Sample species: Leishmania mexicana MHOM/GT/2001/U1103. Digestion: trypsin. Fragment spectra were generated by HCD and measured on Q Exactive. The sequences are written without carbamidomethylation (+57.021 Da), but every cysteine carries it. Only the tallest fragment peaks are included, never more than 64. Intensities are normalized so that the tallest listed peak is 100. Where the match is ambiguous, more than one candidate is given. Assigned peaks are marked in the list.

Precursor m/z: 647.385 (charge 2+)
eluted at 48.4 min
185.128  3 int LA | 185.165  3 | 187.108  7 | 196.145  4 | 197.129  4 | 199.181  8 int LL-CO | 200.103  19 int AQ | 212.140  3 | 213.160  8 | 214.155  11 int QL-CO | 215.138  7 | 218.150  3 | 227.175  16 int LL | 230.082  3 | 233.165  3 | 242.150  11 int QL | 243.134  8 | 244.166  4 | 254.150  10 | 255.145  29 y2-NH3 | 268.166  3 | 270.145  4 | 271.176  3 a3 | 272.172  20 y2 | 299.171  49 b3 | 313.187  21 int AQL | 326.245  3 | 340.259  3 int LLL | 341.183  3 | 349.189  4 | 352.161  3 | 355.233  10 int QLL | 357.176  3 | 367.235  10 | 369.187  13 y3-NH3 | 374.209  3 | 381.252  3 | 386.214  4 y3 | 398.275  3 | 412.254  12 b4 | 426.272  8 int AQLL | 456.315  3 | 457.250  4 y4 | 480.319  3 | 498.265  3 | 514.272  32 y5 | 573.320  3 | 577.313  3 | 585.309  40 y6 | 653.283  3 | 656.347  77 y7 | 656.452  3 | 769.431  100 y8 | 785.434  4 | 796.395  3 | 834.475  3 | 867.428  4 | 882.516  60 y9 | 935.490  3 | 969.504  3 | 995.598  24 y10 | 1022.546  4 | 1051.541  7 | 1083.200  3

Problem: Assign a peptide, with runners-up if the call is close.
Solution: VAQLLLAAGANPR [0.99]

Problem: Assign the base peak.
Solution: m/z 769.431 is labelled y8, which refers to the last 8 residues (LAAGANPR), charge 1+.

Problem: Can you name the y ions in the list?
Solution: y2, y3, y4, y5, y6, y7, y8, y9 and y10.